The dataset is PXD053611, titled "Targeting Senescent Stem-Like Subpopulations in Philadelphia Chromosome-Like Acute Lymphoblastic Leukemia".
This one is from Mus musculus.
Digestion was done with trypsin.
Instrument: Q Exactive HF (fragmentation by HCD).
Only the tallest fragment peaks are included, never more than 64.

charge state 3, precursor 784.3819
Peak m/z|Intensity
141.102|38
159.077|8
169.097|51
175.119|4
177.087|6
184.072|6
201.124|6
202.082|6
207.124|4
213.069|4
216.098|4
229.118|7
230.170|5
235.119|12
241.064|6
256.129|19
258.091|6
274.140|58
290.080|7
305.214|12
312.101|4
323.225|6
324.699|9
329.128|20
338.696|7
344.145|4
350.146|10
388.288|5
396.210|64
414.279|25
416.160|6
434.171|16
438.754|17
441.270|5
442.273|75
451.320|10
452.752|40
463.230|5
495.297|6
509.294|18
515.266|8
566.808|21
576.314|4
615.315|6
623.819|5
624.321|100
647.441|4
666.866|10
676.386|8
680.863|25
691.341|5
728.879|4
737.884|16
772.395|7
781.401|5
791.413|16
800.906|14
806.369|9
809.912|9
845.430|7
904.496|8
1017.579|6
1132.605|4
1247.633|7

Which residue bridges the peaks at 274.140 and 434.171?
Difference 160.031, in line with cysteine (C) with carbamidomethylation (residue mass 160.031).

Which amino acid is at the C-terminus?
That is serine (S).

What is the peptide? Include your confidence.
  [+304.2071]-HPHDIIDDINSGAVEC[+57.0215]PAS	very high

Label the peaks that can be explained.
- y2, 177.087
- y3, 274.140
- y4, 434.171
- b1, 442.273
- b3, 676.386
- b3²⁺, 338.696
- b4, 791.413
- b4²⁺, 396.210
- b5, 904.496
- b5²⁺, 452.752
- b6, 1017.579
- b6²⁺, 509.294
- b7, 1132.605
- b7²⁺, 566.808
- b8, 1247.633
- b8²⁺, 624.321
- b9²⁺, 680.863
- b10²⁺, 737.884
- b11²⁺, 781.401
- b12²⁺, 809.912
- b13²⁺, 845.430
- y2-H2O, 159.077
- y3-H2O, 256.129
- y4-H2O, 416.160
- b8-H2O²⁺, 615.315
- b10-H2O²⁺, 728.879
- b11-H2O²⁺, 772.395
- b12-H2O²⁺, 800.906
- a1, 414.279
- int(PA-CO), 141.102
- int(PA), 169.097
- int(NS-H2O), 184.072
- int(DI-CO), 201.124
- int(NS), 202.082
- int(PH-CO), 207.124
- int(SGA), 216.098
- int(DI), 229.118
- int(PH), 235.119
- int(C[+57.0215]P), 258.091
- int(EC[+57.0215]), 290.080
- int(C[+57.0215]PA), 329.128
- int(IDD), 344.145
- int(PHD), 350.146
- int(PHDI), 463.230
- int(PHDII), 576.314
- int(PHDIID), 691.341
- whole tag, 305.214

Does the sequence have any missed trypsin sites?
Missed sites: 0.

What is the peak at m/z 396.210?
m/z 396.210 is identified as b4²⁺, representing the first 4 residues (HPHD), charge 2+.

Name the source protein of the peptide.
Large ribosomal subunit protein uL11 (Rpl12, P35979), residues 147 to 165.

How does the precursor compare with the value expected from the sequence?
Using the theoretical m/z of 784.3801, one obtains an error of +2.3 ppm.